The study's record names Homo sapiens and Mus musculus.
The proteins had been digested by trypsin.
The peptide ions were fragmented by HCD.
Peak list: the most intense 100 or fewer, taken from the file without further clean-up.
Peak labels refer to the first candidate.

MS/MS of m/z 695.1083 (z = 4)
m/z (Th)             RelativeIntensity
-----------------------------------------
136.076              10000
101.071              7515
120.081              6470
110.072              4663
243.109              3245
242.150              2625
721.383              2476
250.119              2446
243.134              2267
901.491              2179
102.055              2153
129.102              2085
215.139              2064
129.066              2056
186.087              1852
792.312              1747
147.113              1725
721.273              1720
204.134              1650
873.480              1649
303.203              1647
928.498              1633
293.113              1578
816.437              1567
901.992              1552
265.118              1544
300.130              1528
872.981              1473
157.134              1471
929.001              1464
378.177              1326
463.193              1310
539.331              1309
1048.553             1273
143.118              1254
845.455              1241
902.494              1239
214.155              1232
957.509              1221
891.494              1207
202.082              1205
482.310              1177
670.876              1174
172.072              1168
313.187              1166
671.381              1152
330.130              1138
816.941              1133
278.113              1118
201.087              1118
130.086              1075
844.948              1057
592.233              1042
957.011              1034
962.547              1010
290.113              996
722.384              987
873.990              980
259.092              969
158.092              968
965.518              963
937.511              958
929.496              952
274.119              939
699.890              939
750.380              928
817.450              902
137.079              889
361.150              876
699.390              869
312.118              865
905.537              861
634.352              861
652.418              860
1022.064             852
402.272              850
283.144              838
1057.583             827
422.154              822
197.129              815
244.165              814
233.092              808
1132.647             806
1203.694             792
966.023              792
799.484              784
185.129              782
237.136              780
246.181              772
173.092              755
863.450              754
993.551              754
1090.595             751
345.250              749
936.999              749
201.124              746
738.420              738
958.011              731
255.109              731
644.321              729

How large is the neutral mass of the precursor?
The neutral mass is 2776.404 Da, from (m/z − 1.00728) × 4.

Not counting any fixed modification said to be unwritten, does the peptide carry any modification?
Yes, the peptide has carbamidomethylation on the N-terminus.

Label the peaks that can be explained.
a1 = 101.07, Imm-E = 102.06, Imm-H = 110.07, Imm-F = 120.08, b1 = 129.07, y1-H2O = 129.10, y1-NH3 = 130.09, Imm-Y = 136.08, Imm-Y 13C = 137.08, y1 = 147.11, int. AL-CO = 157.13, a2 = 158.09, int. GN = 172.07, int. EA-CO = 173.09, int. AL = 185.13, b2 = 186.09, int. EA = 201.09, int. LQ-CO = 214.16, int. HV = 237.14, int. LQ = 242.15, y2 = 246.18, int. NY-CO = 250.12, int. EE = 259.09, int. YE-CO = 265.12, int. NY = 278.11, int. YE = 293.11, b3 = 300.13, int. EEA-H2O = 312.12, int. ALQ = 313.19, int. EEA = 330.13, y3 = 345.25, int. YEE = 422.15, b4 = 463.19, y4 = 482.31, b5 = 592.23, y11^2 = 670.88, y11^2 13C = 671.38, b6 = 721.27, b7 = 792.31, y13^2 = 816.44, y13^2 13C = 816.94, y13^2 13C2 = 817.45, y14^2 = 872.98, y14^2 13C = 873.48, y15-NH3^2 = 928.50, y15-NH3^2 13C = 929.00, y15-NH3^2 13C2 = 929.50, y16^2 = 993.55, y9 = 1132.65, y10 = 1203.69

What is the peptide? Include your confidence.
- (+57.02)-AGNYEEALQLYQHAVQYFLHVVK [85%]

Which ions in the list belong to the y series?
y1, y2, y3, y4, y9, y10, y11, y13, y14 and y16.

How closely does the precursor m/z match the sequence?
Theoretical m/z = 695.1066, thus error = +2.4 ppm.